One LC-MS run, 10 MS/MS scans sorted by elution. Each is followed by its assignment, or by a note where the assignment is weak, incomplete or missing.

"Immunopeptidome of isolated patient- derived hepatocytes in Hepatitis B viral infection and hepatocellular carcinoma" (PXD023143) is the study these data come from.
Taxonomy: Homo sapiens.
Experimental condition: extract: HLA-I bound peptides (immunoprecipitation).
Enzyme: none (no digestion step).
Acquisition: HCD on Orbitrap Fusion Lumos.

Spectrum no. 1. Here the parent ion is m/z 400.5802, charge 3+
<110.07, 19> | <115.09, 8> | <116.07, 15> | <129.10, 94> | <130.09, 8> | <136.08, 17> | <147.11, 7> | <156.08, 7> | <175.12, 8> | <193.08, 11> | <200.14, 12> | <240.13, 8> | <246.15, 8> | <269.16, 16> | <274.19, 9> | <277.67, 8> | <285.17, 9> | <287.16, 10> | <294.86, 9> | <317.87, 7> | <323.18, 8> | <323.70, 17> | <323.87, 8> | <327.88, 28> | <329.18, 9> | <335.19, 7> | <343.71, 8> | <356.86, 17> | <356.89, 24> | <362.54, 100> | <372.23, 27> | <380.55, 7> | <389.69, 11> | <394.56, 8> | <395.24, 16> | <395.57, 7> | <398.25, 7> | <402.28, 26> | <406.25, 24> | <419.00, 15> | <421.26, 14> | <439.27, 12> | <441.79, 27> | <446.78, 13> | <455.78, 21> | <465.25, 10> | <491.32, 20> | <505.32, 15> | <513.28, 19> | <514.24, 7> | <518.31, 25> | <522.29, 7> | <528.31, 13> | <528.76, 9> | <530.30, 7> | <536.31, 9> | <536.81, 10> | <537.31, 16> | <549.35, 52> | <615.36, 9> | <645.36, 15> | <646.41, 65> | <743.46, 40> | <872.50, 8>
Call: KAKEPPFVRK
How sure: high, 99%
Error: +0.1 ppm
Measured neutral mass: 1198.719 Da
Marked peaks: 147.11 (y1) | 402.28 (y3) | 549.35 (y4) | 646.41 (y5) | 323.70 (y5++) | 743.46 (y6) | 372.23 (y6++) | 872.50 (y7) | 200.14 (b2) | 277.67 (b5++) | 129.10 (y1-H2O) | 130.09 (y1-NH3) | 439.27 (b4-H2O) | 269.16 (b5-NH3++) | 518.31 (b9-H2O++) | 329.18 (internal AKE)

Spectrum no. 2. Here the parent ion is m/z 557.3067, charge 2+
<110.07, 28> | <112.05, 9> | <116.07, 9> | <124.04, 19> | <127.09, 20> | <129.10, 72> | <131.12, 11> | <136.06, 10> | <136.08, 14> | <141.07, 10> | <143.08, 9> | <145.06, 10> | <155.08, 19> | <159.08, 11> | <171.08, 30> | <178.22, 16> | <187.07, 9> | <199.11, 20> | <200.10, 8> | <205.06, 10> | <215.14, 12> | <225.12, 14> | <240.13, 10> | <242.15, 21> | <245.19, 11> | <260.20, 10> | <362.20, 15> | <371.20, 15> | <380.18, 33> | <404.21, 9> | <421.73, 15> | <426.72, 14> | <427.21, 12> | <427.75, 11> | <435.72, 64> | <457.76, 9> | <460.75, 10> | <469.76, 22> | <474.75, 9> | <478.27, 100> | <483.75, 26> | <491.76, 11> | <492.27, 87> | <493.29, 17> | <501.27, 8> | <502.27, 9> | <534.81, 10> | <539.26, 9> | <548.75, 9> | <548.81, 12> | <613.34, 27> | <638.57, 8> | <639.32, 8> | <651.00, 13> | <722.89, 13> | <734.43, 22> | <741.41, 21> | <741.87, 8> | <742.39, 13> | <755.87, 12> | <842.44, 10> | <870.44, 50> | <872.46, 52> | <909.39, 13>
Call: IQKNLHPTY
How sure: low, 55%
Not ruled out: other [low, 45%]
Measured neutral mass: 1112.599 Da
Marked peaks: 380.18 (y3) | 872.46 (y7) | 242.15 (b2) | 734.43 (b6) | 491.76 (y8-H2O++) | 225.12 (b2-NH3) | 457.76 (b8-H2O++) | 110.07 (imm. H) | 136.08 (imm. Y)

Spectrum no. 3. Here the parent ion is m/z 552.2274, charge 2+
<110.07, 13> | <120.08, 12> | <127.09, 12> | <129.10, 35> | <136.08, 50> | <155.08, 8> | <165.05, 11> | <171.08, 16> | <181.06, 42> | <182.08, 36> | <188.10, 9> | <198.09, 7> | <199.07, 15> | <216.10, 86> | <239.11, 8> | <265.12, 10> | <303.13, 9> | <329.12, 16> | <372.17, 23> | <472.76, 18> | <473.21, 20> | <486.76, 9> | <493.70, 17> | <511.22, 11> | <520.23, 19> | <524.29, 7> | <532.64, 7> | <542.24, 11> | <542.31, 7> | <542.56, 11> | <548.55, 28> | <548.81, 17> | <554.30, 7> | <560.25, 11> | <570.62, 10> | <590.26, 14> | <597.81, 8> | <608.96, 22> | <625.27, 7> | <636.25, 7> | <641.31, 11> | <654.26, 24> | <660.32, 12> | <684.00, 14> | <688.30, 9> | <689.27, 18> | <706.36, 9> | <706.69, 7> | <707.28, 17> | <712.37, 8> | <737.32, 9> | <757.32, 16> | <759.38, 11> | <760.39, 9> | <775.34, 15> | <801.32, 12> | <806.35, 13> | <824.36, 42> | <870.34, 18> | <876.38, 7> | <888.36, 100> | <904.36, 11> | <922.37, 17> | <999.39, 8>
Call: SQSFHTSM[Oxidation]Y
How sure: high, 99%
Error: +1.2 ppm
Measured neutral mass: 1102.440 Da
Marked peaks: 182.08 (y1) | 329.12 (y2) | 654.26 (y5) | 801.32 (y6) | 888.36 (y7) | 216.10 (b2) | 303.13 (b3) | 688.30 (b6) | 775.34 (b7) | 922.37 (b8) | 265.12 (y2-CH4SO) | 590.26 (y5-CH4SO) | 636.25 (y5-H2O) | 737.32 (y6-CH4SO) | 824.36 (y7-CH4SO) | 870.34 (y7-H2O) | 999.39 (y8-NH3) | 198.09 (b2-H2O) | 199.07 (b2-NH3) | 757.32 (b7-H2O) | 904.36 (b8-H2O) | 188.10 (a2) | 520.23 (parent-CH4SO++) | 239.11 (internal HT) | 372.17 (internal SFH) | 473.21 (internal SFHT) | 110.07 (imm. H) | 120.08 (imm. F) | 136.08 (imm. Y)

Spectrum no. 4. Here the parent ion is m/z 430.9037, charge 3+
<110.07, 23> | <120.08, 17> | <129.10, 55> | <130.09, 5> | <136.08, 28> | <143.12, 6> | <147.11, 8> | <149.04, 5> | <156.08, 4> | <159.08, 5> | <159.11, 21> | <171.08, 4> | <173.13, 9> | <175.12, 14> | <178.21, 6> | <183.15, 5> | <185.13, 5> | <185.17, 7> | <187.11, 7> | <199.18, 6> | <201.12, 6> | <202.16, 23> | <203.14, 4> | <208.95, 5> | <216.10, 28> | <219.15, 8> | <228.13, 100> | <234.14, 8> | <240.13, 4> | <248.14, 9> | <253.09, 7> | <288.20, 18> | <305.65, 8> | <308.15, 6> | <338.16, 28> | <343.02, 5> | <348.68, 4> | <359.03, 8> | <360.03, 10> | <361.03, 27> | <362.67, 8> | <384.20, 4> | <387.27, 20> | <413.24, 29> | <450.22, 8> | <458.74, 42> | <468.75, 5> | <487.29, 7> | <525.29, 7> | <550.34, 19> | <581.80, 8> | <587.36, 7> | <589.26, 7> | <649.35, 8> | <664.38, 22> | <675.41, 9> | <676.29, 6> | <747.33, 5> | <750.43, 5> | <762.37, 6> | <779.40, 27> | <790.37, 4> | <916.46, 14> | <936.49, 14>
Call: KFVHDNYVIR
How sure: high, 99%
Error: +0.9 ppm
Measured neutral mass: 1289.689 Da
Marked peaks: 175.12 (y1) | 288.20 (y2) | 387.27 (y3) | 550.34 (y4) | 664.38 (y5) | 779.40 (y6) | 916.46 (y7) | 458.74 (y7++) | 762.37 (y6-NH3) | 450.22 (y7-NH3++) | 248.14 (b4-NH3++) | 305.65 (b5-NH3++) | 362.67 (b6-NH3++) | 384.20 (internal FVH) | 110.07 (imm. H) | 120.08 (imm. F) | 136.08 (imm. Y)

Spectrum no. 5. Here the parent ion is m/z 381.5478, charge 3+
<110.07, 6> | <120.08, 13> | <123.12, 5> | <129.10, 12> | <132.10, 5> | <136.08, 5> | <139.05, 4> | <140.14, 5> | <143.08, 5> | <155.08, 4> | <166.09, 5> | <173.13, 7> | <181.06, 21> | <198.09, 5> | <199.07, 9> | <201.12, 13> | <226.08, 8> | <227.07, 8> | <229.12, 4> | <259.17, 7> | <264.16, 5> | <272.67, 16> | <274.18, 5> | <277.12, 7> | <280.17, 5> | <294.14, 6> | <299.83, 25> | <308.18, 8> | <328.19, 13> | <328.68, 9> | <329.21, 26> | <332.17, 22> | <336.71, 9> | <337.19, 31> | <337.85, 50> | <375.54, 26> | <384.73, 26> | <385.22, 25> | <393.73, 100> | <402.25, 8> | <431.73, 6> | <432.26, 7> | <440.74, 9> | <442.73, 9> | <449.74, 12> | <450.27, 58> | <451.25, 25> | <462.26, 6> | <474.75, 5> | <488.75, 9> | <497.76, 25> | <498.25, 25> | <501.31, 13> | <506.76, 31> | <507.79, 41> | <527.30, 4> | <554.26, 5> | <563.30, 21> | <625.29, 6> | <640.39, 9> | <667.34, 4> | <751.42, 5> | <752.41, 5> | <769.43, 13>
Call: QDLERVRNL
How sure: high, 99%
Error: +1.0 ppm
Measured neutral mass: 1141.622 Da
Marked peaks: 132.10 (y1) | 402.25 (y3) | 501.31 (y4) | 329.21 (y5++) | 393.73 (y6++) | 450.27 (y7++) | 507.79 (y8++) | 229.12 (y2-NH3) | 385.22 (y3-NH3) | 640.39 (y5-NH3) | 769.43 (y6-NH3) | 384.73 (y6-H2O++) | 226.08 (b2-H2O) | 227.07 (b2-NH3) | 625.29 (b5-NH3) | 440.74 (b7-NH3++) | 497.76 (b8-NH3++) | 375.54 (parent-H2O+++)

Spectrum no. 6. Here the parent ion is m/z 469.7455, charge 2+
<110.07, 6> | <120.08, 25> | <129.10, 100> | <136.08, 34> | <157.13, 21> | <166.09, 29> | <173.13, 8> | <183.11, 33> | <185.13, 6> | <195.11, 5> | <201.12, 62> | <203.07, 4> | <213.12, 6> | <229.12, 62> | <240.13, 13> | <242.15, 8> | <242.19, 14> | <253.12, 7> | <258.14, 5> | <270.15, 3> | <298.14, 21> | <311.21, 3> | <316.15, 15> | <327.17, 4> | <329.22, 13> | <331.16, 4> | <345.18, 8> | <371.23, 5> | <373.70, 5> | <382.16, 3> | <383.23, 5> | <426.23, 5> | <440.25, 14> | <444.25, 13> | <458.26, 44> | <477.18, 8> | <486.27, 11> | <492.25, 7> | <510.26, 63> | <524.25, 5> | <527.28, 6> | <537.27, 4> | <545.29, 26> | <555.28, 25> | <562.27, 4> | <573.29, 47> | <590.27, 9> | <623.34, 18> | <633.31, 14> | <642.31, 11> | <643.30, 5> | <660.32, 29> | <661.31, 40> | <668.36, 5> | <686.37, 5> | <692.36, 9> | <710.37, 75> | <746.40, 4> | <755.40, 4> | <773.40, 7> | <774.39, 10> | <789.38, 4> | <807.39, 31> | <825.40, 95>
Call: IDSLKESF
How sure: high, 99%
Error: +0.8 ppm
Measured neutral mass: 937.476 Da
Marked peaks: 166.09 (y1) | 253.12 (y2) | 382.16 (y3) | 510.26 (y4) | 623.34 (y5) | 710.37 (y6) | 825.40 (y7) | 229.12 (b2) | 316.15 (b3) | 686.37 (b6) | 773.40 (b7) | 492.25 (y4-H2O) | 692.36 (y6-H2O) | 807.39 (y7-H2O) | 298.14 (b3-H2O) | 668.36 (b6-H2O) | 755.40 (b7-H2O) | 201.12 (a2) | 203.07 (internal DS) | 240.13 (internal KE-H2O) | 242.19 (internal LK) | 258.14 (internal KE) | 311.21 (internal SLK-H2O) | 327.17 (internal KES-H2O) | 329.22 (internal SLK) | 345.18 (internal KES) | 371.23 (internal LKE) | 444.25 (internal DSLK) | 458.26 (internal SLKE) | 120.08 (imm. F)

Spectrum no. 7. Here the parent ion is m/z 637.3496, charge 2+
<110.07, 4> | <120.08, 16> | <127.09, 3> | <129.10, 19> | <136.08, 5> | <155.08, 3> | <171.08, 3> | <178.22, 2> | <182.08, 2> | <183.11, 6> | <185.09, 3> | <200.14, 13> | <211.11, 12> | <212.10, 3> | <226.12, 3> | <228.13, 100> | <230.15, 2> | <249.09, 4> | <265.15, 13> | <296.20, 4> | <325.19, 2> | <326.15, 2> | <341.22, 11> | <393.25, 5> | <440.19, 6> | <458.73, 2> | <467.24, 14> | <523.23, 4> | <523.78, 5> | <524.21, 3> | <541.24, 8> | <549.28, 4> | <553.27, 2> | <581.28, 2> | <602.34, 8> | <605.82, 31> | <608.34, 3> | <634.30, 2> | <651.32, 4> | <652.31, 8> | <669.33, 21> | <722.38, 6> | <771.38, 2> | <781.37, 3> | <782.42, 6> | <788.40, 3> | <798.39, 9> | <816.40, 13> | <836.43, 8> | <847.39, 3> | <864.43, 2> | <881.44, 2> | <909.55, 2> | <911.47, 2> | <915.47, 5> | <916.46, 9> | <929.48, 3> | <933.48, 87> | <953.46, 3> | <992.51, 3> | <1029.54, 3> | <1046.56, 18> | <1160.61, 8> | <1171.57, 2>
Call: INLPNNNTKFV
How sure: high, 99%
Error: +1.6 ppm
Measured neutral mass: 1272.685 Da
Marked peaks: 265.15 (y2) | 393.25 (y3) | 608.34 (y5) | 722.38 (y6) | 836.43 (y7) | 933.48 (y8) | 467.24 (y8++) | 1046.56 (y9) | 523.78 (y9++) | 1160.61 (y10) | 228.13 (b2) | 341.22 (b3) | 915.47 (y8-H2O) | 916.46 (y8-NH3) | 458.73 (y8-NH3++) | 1029.54 (y9-NH3) | 211.11 (b2-NH3) | 864.43 (b8-NH3) | 992.51 (b9-NH3) | 200.14 (a2) | 212.10 (internal PN) | 230.15 (internal TK) | 325.19 (internal NLP) | 326.15 (internal PNN) | 440.19 (internal PNNN) | 541.24 (internal PNNNT) | 669.33 (internal PNNNTK) | 120.08 (imm. F)

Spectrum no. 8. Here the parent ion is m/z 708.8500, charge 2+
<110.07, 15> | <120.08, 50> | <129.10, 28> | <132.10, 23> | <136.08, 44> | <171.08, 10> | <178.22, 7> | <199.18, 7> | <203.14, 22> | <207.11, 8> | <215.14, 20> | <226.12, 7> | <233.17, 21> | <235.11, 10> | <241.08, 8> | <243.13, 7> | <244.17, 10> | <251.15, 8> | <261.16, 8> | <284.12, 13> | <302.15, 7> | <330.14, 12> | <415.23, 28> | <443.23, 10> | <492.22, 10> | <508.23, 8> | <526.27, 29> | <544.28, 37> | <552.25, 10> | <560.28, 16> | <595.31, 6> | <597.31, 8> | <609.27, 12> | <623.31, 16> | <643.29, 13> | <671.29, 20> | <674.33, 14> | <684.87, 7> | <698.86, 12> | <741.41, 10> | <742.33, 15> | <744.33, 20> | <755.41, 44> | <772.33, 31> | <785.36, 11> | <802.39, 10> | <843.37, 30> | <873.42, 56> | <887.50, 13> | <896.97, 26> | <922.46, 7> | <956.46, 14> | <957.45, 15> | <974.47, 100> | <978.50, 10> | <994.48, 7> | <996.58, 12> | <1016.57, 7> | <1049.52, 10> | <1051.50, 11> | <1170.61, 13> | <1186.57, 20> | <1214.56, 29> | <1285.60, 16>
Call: [Gln->pyro-Glu]-QAFITAQNHGYAL
How sure: high, 99%
Error: +1.5 ppm
Measured neutral mass: 1415.685 Da
Marked peaks: 132.10 (y1) | 203.14 (y2) | 560.28 (y5) | 674.33 (y6) | 802.39 (y7) | 873.42 (y8) | 974.47 (y9) | 330.14 (b3) | 443.23 (b4) | 544.28 (b5) | 994.48 (b9) | 1051.50 (b10) | 1214.56 (b11) | 1285.60 (b12) | 785.36 (y7-NH3) | 956.46 (y9-H2O) | 957.45 (y9-NH3) | 526.27 (b5-H2O) | 597.31 (b6-H2O) | 302.15 (a3) | 415.23 (a4) | 1186.57 (a11) | 207.11 (internal YA-CO) | 215.14 (internal IT) | 233.17 (internal FI-CO) | 235.11 (internal YA) | 261.16 (internal FI) | 110.07 (imm. H) | 120.08 (imm. F) | 136.08 (imm. Y)

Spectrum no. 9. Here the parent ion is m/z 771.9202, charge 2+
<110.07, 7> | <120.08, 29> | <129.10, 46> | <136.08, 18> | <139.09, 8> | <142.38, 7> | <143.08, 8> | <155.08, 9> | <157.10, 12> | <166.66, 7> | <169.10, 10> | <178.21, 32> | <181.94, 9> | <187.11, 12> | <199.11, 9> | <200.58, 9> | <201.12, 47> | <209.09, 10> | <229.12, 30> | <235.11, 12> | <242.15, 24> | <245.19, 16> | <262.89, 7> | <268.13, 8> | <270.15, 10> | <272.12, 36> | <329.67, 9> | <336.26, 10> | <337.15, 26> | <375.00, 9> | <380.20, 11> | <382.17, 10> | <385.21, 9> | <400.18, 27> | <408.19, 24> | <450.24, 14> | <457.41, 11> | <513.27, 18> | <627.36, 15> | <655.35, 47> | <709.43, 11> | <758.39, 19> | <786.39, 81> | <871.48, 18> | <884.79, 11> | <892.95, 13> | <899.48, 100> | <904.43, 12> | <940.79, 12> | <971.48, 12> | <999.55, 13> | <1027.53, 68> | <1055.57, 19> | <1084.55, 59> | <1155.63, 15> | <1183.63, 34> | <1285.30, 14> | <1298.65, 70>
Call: GADARALMLQGVDLL
How sure: high, 99%
Error: +1.5 ppm
Measured neutral mass: 1541.826 Da
Marked peaks: 245.19 (y2) | 655.35 (b7) | 786.39 (b8) | 899.48 (b9) | 450.24 (b9++) | 1027.53 (b10) | 1084.55 (b11) | 1183.63 (b12) | 1298.65 (b13) | 627.36 (a7) | 758.39 (a8) | 871.48 (a9) | 1155.63 (a12) | 129.10 (internal GV-CO) | 157.10 (internal GV) | 201.12 (internal DL-CO) | 229.12 (internal DL) | 242.15 (internal LQ) | 272.12 (internal GVD) | 385.21 (internal GVDL) | 400.18 (internal QGVD)

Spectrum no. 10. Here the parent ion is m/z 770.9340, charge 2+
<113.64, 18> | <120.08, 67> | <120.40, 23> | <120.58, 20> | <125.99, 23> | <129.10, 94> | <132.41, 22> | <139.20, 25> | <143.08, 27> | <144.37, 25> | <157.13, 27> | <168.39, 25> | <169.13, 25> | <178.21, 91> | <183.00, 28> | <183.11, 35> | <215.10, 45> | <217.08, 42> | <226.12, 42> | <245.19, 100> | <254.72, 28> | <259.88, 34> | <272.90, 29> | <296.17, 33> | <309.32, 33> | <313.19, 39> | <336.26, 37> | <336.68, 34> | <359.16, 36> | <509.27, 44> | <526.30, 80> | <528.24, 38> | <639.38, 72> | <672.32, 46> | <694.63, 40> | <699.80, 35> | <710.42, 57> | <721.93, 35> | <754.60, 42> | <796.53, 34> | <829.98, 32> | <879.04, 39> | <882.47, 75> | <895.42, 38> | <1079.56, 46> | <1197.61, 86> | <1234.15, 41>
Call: AIQGGVLAGDVTDVLL
How sure: fairly high, 90%
Error: +1.7 ppm
Measured neutral mass: 1539.853 Da
Marked peaks: 245.19 (y2) | 313.19 (b3) | 526.30 (b6) | 639.38 (b7) | 710.42 (b8) | 882.47 (b10) | 1197.61 (b13) | 509.27 (b6-NH3) | 157.13 (a2)